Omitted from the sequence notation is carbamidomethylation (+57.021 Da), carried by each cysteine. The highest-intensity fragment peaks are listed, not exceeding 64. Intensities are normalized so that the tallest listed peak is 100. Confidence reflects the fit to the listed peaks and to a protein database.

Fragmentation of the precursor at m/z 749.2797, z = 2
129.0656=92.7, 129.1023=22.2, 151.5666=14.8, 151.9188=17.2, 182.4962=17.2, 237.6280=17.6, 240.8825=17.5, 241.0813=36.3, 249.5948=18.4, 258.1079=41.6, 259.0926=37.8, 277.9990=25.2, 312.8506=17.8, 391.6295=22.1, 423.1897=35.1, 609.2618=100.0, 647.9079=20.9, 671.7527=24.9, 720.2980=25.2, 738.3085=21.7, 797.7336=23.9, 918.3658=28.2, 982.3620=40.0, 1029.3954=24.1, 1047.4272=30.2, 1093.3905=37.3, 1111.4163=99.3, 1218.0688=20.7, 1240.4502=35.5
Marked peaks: 423.1897 -> y3, 609.2618 -> y5, 982.3620 -> y8, 1111.4163 -> y9, 1240.4502 -> y10, 129.0656 -> b2, 258.1079 -> b3, 918.3658 -> y8-CH4SO, 1093.3905 -> y9-H2O, 241.0813 -> internal EE-H2O, 259.0926 -> internal EE
Possible sequences:
1. GAEEEDEEGEM[Oxidation]KE - almost certain
Molecular formula: C57H88N14O31S
Precursor mass error: -0.8 ppm
Matched intensity: 60%
Cleavages seen: 6 of 12
Protein: Sm protein F (LOC118272571, A0A2H1WM16)
Protein's organism: Spodoptera frugiperda
Residues whose order the peaks leave open: G1-A2, D6-E8, G9-E10, M11-E13

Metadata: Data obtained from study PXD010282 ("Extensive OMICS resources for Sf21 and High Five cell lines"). Organisms in this study: Spodoptera frugiperda and Trichoplusia ni. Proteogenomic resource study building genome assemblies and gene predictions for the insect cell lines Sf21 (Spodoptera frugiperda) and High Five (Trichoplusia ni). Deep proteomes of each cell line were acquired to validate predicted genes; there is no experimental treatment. Conditions of this sample: strain: High Five; material: cells; extract: tryptic peptides, high pH reversed-phase prefractionated; method: MaxQuant Andromeda peak list, HCD FTMS. Digestion of the proteins employed trypsin. These are deconvoluted peaks, so an ion of higher charge, the precursor included, can appear at its 1+ m/z.